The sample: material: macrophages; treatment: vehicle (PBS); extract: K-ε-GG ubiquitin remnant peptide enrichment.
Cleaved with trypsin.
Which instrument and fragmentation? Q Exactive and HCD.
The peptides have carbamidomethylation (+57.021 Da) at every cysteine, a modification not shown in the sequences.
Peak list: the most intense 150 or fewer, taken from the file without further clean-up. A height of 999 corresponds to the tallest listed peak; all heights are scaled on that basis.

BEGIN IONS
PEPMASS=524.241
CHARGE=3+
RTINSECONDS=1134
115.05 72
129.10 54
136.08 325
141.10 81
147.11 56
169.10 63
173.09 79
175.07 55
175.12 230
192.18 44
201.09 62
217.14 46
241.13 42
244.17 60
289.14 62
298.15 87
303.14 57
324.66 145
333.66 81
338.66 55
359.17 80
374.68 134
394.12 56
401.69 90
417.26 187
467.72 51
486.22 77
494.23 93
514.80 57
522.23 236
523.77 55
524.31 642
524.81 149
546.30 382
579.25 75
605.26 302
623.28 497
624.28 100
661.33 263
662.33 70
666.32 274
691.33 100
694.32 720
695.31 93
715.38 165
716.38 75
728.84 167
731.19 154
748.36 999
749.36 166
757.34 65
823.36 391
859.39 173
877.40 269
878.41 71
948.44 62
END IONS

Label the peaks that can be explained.
175.12 -> y1, 417.26 -> y2, 546.30 -> y3, 661.33 -> y4, 748.36 -> y5, 374.68 -> y5^2, 877.40 -> y6, 948.44 -> y7, 359.17 -> b3, 522.23 -> b4, 623.28 -> b5, 694.32 -> b6, 823.36 -> b7, 859.39 -> y6-18, 605.26 -> b5-18, 303.14 -> b5-18^2, 338.66 -> b6-18^2, 494.23 -> a4, 666.32 -> a6, 173.09 -> int(TA), 201.09 -> int(AE), 136.08 -> imm(Y), 624.28 -> b5 iso1, 662.33 -> y4 iso1, 749.36 -> y5 iso1, 878.41 -> y6 iso1

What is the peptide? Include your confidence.
SRDYTAESDEK[+114.0429]R
Reliability: 99%
Alternatives: none found

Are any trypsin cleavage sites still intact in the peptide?
The count is 1, after R2.

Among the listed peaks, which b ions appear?
b3, b4, b5, b6 and b7.

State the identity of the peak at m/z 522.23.
m/z 522.23 is assigned as b4, that is, the first 4 residues (SRDY), charge 1+.

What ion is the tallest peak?
m/z 748.36 is assigned as y5, that is, the last 5 residues (SDEKR), charge 1+.